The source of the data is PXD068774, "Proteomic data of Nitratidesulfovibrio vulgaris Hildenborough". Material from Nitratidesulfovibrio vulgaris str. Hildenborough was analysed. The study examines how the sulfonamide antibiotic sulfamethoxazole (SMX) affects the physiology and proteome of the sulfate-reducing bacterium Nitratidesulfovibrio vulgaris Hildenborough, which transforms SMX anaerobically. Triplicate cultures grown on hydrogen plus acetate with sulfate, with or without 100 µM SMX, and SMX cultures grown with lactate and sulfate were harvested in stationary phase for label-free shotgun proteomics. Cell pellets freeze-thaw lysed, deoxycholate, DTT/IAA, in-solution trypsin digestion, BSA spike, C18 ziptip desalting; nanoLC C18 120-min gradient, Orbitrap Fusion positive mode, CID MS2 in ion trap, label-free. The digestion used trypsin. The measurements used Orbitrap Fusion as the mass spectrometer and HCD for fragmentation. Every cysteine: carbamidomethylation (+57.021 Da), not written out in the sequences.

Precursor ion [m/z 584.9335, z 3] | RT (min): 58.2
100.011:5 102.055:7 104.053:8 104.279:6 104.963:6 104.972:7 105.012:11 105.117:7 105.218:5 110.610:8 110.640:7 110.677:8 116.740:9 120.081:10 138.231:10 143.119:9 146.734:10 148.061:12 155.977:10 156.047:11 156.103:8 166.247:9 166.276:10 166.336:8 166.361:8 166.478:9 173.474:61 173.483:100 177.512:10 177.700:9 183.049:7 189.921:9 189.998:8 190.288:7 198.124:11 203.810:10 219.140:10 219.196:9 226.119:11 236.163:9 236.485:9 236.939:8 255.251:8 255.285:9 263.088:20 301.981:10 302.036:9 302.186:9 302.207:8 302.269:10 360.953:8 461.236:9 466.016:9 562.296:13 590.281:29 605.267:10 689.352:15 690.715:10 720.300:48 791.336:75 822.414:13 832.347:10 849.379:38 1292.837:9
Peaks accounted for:
461.236,y4
590.281,y5 +E
689.352,y6 +V
849.379,y7 +C
605.267,b5
720.300,b6 +D
791.336,b7 +A
832.347,y7-NH3
102.055,E immonium
120.081,F immonium
Possible sequences: {"ARDFDDAICVEEQGK": 0.99}
Intensity explained: 28%; Bond coverage: 7 of 14; From protein: Ribonuclease R (rnr, Q728Y5); Organism: Nitratidesulfovibrio vulgaris